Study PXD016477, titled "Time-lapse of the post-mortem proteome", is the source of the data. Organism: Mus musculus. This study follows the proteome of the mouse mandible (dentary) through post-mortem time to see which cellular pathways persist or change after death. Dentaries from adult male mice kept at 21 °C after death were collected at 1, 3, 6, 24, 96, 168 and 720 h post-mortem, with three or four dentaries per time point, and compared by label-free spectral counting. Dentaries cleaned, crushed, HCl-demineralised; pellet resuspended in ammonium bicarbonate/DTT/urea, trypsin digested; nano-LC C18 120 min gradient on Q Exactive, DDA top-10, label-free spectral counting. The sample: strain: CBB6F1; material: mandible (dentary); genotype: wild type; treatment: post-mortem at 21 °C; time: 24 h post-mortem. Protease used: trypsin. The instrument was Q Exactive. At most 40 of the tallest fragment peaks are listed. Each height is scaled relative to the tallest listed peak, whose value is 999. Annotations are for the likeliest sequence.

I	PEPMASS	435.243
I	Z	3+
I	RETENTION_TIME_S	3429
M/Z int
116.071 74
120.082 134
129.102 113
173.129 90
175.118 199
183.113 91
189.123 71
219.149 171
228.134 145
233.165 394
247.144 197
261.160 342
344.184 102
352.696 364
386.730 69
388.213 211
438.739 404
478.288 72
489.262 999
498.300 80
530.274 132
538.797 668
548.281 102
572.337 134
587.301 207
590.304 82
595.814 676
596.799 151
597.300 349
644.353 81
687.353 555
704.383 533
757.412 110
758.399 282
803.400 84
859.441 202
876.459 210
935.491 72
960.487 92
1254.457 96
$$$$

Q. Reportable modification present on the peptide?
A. No, none.

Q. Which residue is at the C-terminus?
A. Arginine (R)

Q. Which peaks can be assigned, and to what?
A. 175.12 [y1 +R], 478.29 [y3 +FR], 704.38 [y5 +PE], 352.70 [y5(2+)], 388.21 [y6(2+) +A], 876.46 [y7 +T], 438.74 [y7(2+)], 489.26 [y8(2+) +T], 538.80 [y9(2+) +V], 595.81 [y10(2+) +N], 228.13 [b2 +LN], 590.30 [y4-NH3], 687.35 [y5-NH3], 344.18 [y5-NH3(2+)], 757.41 [y6-H2O], 758.40 [y6-NH3], 859.44 [y7-NH3], 960.49 [y8-NH3], 587.30 [y10-NH3(2+)], 530.27 [internal PEFR], 120.08 [F immonium]

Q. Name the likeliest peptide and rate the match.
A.
1. LNVTTAPEFRR	very strong

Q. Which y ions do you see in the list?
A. y1, y3, y5, y6, y7, y8, y9 and y10.

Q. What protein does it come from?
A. Cytochrome b-c1 complex subunit 2, mitochondrial (Uqcrc2, Q9DB77), residues 138 to 148.

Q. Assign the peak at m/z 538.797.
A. Ion y9(2+) is the peak at m/z 538.797: the last 9 residues (VTTAPEFRR), charge 2+.

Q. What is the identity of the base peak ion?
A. m/z 489.262 is y8(2+): the last 8 residues (TTAPEFRR), charge 2+.